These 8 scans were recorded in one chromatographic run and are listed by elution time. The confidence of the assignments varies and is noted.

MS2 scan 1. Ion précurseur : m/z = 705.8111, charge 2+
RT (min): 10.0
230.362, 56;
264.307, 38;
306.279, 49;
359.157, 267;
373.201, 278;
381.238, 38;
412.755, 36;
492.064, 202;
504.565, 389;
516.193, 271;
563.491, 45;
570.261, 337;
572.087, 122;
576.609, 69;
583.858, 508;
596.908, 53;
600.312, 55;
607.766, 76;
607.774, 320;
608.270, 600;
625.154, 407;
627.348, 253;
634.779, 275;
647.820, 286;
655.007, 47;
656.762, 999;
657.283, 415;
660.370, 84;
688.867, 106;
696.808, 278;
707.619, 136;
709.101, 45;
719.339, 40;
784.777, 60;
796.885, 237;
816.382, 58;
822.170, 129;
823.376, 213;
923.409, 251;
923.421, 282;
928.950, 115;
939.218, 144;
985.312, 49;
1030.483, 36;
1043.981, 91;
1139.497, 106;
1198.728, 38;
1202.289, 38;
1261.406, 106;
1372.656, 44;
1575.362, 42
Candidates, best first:
1. AAESETPGKS(ph)PEK (moderate)
2. AAESET(ph)PGKSPEK (very low)
Positional isomers that this scan does not fully resolve.
Annotated peaks (best match): 570.26 -> y10++; 923.42 -> y8; 373.20 -> y3; 696.81 -> precursor-H2O++; 634.78 -> y11++; 359.16 -> b4; 627.35 -> y6-H3PO4; 1139.50 -> y10

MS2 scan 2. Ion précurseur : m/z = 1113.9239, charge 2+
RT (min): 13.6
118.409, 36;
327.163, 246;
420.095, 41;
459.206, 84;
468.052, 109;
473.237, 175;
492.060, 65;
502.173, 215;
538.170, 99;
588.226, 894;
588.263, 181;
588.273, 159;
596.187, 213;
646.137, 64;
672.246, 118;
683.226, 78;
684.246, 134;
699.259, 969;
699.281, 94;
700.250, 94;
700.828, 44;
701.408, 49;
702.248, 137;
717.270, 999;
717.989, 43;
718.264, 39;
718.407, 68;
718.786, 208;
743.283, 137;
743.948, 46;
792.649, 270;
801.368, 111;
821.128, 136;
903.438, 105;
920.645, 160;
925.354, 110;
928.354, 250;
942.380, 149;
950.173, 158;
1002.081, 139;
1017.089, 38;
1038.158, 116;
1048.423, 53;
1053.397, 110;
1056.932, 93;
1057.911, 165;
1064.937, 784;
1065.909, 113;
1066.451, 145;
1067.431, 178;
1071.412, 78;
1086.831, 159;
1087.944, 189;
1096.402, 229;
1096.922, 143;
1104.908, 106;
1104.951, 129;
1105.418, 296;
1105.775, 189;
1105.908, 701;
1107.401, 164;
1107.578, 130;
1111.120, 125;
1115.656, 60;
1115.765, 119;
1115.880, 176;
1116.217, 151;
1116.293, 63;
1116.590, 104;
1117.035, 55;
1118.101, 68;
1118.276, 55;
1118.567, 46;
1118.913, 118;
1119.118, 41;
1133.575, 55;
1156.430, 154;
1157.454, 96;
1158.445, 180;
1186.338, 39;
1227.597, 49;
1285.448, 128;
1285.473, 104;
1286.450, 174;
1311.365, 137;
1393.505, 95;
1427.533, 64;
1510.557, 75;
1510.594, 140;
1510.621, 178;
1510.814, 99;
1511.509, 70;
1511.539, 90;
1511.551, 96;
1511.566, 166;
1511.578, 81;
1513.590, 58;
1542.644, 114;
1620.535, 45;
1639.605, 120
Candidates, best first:
1. NEENTEPGAESS(ph)ENADDPNK (moderate)
2. NEENTEPGAES(ph)SENADDPNK (very low)
Positional isomers that this scan does not fully resolve.
Annotated peaks (best match): 717.27 -> b6; 699.26 -> b6-H2O; 588.23 -> b5; 1064.94 -> precursor-H3PO4++; 1105.42 -> precursor-NH3++; 588.26 -> y5; 1158.45 -> b11; 473.24 -> y4; 1286.45 -> y11 iso1; 1156.43 -> y10; 942.38 -> b9; 1285.45 -> y11; 1639.61 -> b15; 925.35 -> b9-NH3; 1053.40 -> b10-H2O; 1104.91 -> precursor-H2O++; 700.25 -> b6-NH3; 1071.41 -> b10; 1510.56 -> y14

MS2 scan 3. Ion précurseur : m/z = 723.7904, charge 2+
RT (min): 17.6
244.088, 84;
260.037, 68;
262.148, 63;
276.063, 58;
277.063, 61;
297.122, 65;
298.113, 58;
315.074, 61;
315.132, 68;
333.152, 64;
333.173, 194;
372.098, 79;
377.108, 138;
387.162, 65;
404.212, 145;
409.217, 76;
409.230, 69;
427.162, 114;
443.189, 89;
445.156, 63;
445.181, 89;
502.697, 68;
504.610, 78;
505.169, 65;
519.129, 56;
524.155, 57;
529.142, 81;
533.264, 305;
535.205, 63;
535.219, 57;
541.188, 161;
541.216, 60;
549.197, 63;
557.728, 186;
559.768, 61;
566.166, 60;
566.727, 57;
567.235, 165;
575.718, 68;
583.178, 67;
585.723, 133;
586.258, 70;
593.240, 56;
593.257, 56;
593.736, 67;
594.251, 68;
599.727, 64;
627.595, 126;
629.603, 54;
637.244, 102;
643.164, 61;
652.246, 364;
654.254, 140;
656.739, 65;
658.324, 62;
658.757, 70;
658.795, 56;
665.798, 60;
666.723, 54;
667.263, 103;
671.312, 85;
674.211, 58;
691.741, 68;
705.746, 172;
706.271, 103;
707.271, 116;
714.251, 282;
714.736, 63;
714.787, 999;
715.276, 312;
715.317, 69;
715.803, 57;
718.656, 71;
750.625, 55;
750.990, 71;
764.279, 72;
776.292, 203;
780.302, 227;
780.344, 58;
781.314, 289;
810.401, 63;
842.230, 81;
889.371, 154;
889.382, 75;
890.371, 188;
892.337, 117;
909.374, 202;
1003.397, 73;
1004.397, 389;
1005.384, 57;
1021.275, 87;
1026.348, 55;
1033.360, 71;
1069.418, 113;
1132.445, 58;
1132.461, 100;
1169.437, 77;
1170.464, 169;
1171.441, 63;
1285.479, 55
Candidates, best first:
1. QDAQDLY(ph)EAGEK (very high)
Annotated peaks: 714.79 -> precursor-H2O++; 1004.40 -> y8; 715.28 -> precursor-NH3++; 533.26 -> y5; 776.29 -> y6; 333.17 -> y3; 557.73 -> y9-H2O++; 541.19 -> b5-NH3; 889.37 -> y7; 404.21 -> y4; 1132.46 -> y9; 443.19 -> b4; 445.18 -> y7++; 671.31 -> b6; 244.09 -> b2; 502.70 -> y8++; 315.13 -> b3; 593.74 -> y10-NH3++; 297.12 -> b3-H2O; 1171.44 -> b10; 566.73 -> y9++; 593.24 -> y10-H2O++; 1026.35 -> b8-NH3

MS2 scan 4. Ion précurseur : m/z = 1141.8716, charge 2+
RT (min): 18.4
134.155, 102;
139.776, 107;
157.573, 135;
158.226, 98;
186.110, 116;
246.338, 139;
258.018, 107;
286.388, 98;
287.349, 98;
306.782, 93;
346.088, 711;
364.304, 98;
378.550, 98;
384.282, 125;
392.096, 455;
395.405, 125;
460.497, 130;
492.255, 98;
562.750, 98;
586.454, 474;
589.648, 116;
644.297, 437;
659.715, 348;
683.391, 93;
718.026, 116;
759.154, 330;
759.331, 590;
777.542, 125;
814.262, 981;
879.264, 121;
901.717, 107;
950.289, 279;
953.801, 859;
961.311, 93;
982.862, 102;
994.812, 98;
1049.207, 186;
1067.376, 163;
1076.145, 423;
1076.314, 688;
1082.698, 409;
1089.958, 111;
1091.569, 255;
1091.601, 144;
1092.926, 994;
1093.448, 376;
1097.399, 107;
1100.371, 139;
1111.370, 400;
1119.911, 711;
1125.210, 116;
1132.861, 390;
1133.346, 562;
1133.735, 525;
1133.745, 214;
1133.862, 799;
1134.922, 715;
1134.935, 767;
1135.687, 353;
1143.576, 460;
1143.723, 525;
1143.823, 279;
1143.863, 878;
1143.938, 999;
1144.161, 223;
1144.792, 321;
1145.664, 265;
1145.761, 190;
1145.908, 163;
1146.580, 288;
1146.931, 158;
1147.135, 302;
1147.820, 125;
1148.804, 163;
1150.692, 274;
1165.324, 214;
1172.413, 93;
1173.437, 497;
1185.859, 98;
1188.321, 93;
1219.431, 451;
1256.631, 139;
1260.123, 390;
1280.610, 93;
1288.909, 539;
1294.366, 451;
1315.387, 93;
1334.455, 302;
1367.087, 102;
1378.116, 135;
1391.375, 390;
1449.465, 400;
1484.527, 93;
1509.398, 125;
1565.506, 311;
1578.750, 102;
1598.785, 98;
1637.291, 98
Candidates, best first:
1. KREDDDDDDDDDDDY(ph)DNL (high)
Annotated peaks: 1076.31 -> b17++; 759.33 -> b6; 1133.35 -> precursor-NH3++; 1219.43 -> b10; 1294.37 -> y10; 644.30 -> b5; 1449.47 -> b12; 1132.86 -> precursor-H2O++; 1391.38 -> y11-H2O; 1334.46 -> b11

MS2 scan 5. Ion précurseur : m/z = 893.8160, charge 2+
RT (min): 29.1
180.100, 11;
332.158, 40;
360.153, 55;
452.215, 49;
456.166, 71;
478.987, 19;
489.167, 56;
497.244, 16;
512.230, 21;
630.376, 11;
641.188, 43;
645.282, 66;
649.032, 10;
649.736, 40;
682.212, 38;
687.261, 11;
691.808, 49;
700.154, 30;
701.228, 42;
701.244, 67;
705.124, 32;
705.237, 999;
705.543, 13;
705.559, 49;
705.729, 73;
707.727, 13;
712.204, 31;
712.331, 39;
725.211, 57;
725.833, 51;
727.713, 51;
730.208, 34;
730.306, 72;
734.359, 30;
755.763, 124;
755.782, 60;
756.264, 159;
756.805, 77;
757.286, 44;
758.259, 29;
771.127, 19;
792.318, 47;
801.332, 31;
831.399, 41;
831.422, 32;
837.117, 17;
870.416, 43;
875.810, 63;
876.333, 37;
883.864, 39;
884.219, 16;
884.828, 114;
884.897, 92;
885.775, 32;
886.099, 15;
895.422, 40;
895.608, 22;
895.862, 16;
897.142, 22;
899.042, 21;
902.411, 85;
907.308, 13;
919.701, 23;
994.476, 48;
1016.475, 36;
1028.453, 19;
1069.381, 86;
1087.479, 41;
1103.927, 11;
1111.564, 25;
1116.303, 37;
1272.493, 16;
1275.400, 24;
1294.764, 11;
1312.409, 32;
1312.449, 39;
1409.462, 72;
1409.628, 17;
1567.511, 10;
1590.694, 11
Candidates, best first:
1. EFTPY(ph)DY(ph)SQSDFK (high)
Annotated peaks: 705.24 -> y10++; 756.26 -> y11++ iso1; 755.76 -> y11++; 1069.38 -> y8; 1409.46 -> y10; 360.15 -> b3-H2O; 1312.41 -> y9

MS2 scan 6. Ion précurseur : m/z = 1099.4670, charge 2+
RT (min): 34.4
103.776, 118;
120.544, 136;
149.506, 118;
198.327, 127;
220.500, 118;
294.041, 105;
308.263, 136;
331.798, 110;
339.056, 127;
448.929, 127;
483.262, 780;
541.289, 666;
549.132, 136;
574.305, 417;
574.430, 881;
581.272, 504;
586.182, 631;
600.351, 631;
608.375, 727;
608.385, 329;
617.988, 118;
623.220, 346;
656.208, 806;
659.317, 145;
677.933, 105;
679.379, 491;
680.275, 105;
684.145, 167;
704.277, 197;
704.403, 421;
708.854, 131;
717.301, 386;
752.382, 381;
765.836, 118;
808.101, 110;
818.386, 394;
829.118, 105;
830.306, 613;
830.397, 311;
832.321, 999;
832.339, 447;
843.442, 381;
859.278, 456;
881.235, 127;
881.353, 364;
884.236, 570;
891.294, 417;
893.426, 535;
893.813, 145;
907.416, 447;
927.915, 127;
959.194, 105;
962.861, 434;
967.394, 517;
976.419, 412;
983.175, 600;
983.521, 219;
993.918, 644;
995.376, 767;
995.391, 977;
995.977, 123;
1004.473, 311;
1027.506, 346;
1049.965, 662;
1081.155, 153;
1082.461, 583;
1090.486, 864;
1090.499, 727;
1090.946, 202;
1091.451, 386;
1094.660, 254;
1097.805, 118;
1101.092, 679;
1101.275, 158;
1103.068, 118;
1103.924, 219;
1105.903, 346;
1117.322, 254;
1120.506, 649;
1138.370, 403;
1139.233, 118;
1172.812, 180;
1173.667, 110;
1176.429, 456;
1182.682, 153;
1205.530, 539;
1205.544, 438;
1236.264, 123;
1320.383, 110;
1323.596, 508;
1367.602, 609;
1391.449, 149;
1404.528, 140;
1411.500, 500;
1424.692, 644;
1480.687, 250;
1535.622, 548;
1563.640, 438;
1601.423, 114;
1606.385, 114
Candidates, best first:
1. FVINY(ph)DYPNSSEDYVHR (high)
Annotated peaks: 832.32 -> b6; 995.39 -> b7; 967.39 -> y15-H2O++; 574.31 -> y4; 818.39 -> y6; 717.30 -> b5; 1091.45 -> precursor-NH3++ iso1; 1090.95 -> precursor-NH3++

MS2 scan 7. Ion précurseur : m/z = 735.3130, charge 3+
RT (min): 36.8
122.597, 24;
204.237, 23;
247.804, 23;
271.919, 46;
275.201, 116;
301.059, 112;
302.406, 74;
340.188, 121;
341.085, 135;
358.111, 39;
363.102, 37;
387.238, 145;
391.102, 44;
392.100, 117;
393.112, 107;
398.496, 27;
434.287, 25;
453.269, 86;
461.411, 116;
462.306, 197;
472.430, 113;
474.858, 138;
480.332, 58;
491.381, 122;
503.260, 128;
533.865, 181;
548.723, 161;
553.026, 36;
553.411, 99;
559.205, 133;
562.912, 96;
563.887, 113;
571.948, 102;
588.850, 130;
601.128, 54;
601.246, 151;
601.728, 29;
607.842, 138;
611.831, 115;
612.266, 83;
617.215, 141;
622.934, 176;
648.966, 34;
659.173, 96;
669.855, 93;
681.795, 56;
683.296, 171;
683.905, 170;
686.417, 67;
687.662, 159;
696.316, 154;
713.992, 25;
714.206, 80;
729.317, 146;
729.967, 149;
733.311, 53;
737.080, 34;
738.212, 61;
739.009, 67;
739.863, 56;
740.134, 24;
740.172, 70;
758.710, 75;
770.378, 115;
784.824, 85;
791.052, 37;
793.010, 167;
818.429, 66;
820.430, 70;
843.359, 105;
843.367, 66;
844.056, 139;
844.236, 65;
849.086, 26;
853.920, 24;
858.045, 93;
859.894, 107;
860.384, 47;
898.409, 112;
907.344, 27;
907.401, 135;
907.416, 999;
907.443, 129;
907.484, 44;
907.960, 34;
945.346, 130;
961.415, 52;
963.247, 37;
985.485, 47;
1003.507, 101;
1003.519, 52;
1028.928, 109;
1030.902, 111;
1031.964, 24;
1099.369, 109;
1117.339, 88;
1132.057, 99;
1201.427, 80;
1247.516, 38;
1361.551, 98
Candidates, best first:
1. FY(ph)PLEIDY(ph)GQDEEAVKK (high)
Annotated peaks: 907.42 -> y15++; 601.25 -> b4; 729.32 -> precursor-H2O+++; 340.19 -> int. PLE; 898.41 -> y15-H2O++; 1028.93 -> y16++; 1003.51 -> y9; 1361.55 -> y11; 453.27 -> int. PLEI; 1201.43 -> b8; 818.43 -> y7; 843.37 -> b6; 985.49 -> y9-H2O; 391.10 -> b2

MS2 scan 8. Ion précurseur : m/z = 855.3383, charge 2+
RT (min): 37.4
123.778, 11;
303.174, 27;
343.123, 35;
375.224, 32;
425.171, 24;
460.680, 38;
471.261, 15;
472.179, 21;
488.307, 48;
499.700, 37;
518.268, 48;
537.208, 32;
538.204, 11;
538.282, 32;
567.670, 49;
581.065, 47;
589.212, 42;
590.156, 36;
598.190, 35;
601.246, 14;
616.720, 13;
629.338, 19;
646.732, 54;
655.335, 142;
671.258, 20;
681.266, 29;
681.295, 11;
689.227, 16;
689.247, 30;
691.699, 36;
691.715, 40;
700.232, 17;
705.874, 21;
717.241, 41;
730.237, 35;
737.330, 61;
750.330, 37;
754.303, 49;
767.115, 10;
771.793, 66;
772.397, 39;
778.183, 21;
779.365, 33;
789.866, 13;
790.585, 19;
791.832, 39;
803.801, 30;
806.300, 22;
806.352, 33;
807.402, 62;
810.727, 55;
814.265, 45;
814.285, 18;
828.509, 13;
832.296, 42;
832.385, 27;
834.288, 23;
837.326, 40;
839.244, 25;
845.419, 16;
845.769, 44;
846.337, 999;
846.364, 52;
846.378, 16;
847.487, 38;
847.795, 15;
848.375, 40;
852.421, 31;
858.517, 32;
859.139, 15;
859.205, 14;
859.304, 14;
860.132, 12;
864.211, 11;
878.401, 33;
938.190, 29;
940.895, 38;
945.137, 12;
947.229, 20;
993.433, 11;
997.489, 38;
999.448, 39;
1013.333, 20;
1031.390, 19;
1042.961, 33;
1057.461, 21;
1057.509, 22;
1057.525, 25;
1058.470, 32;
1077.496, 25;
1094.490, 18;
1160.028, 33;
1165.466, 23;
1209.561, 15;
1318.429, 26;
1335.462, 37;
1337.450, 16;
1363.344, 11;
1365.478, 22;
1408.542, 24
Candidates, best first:
1. EKY(ph)DTDFY(ph)ILDK (high)
Annotated peaks: 846.34 -> precursor-H2O++; 488.31 -> y4; 814.27 -> b6-H2O; 717.24 -> b5; 1335.46 -> b9; 598.19 -> b4-H2O; 878.40 -> y6; 806.35 -> precursor-H3PO4++; 375.22 -> y3; 1318.43 -> b9-NH3; 1094.49 -> y8; 700.23 -> b5-NH3; 993.43 -> y7

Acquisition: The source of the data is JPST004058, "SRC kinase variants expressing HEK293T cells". Biological source: Homo sapiens. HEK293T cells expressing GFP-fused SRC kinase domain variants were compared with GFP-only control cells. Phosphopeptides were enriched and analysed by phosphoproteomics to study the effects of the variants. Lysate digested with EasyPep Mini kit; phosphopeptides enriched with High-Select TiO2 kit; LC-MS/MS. Conditions of this sample: strain: HEK293T; material: cell lysate; extract: TiO2 phosphopeptide enrichment. Protease used: trypsin.